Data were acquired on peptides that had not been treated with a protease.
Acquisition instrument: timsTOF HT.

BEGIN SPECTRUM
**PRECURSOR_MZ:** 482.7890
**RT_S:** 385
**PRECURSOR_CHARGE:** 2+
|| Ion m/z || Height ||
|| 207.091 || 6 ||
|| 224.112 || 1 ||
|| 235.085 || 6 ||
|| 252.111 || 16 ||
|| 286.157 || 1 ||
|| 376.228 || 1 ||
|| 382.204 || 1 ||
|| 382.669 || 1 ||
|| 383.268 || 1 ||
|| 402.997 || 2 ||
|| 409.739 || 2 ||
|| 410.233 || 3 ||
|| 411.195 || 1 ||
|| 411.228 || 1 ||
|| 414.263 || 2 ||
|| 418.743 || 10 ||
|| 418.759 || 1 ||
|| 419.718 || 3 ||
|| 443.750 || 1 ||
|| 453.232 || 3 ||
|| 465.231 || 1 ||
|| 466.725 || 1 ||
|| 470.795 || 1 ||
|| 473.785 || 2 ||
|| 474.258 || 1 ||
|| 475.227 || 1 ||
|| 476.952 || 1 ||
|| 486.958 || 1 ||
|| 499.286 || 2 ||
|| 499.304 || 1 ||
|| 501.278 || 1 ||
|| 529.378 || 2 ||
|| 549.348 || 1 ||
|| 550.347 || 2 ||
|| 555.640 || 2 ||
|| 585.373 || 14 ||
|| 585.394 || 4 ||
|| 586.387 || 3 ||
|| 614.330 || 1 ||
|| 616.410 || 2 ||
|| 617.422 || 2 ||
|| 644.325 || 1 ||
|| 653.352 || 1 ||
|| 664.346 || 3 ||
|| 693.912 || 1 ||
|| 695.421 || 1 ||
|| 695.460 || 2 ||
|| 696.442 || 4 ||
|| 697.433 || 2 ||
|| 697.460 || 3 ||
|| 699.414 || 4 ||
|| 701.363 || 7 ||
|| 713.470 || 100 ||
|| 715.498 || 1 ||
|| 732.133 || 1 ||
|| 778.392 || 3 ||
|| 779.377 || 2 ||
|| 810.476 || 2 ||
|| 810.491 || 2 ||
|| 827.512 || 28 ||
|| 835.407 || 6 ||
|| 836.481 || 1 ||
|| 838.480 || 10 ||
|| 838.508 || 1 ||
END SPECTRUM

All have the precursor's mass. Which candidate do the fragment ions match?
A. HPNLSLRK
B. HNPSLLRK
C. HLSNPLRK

The peptide is HNPSLLRK (B). Matching b and y ions: 4 for A, 7 for B and 3 for C.

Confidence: 0.99
Matched peaks:
mz,ion
224.112,a2
235.085,b2-NH3
252.111,b2
409.739,b7 2+
414.263,y7 2+
473.785,parent-H2O 2+
529.378,y4
616.410,y5
695.460,y6-H2O
696.442,y6-NH3
713.470,y6
810.476,y7-NH3
827.512,y7